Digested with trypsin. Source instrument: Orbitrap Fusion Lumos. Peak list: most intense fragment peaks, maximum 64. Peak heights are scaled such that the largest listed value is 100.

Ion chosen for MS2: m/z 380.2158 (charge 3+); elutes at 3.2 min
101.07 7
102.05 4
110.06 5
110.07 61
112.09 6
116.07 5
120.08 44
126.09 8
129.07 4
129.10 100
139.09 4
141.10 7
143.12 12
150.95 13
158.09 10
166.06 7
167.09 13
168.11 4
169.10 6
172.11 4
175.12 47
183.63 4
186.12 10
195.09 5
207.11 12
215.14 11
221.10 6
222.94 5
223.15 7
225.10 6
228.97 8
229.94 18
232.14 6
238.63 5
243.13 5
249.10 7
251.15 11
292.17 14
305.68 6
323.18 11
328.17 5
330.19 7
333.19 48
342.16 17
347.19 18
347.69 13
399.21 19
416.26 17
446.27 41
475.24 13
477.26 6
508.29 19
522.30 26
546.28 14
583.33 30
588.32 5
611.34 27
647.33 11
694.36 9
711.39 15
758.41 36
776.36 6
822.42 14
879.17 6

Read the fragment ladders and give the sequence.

Since the precursor at m/z 380.2158 has charge 3+, its neutral mass is 1137.626 Da.

Take water plus a proton (19.018) as the start and read the y series from the C-terminus:
y1 175.12: +156.10 = R
y2 232.14: +57.02 = G
y3 333.19: +101.05 = T
y4 446.27: +113.08 = L/I
y5 583.33: +137.06 = H
y6 711.39: +128.06 = Q
Going from the last y ion to the whole peptide (MH+): 427.24 = a gap of unknown composition

These singly charged ions give only part of the sequence: <gap 427.24>QHLTGR. Any L could be I.

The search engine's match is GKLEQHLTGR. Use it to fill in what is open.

The gap of 427.24 is GKLE, calculated 427.243.
The peptide's calculated mass is 1137.625 Da.

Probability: 0.98
Ions assigned:
- y1, 175.12
- y2, 232.14
- y3, 333.19
- y4, 446.27
- y5, 583.33
- y5(2+), 292.17
- y6, 711.39
- y8(2+), 477.26
- b2, 186.12
- y1-NH3, 158.09
- y6-NH3, 694.36
- y6-NH3(2+), 347.69
- y7-H2O, 822.42
- b2-H2O, 168.11
- b2-NH3, 169.10
- b3-H2O(2+), 141.10
- imm(Q), 101.07
- imm(E), 102.05
- imm(H), 110.07
- imm(R-NH3), 112.09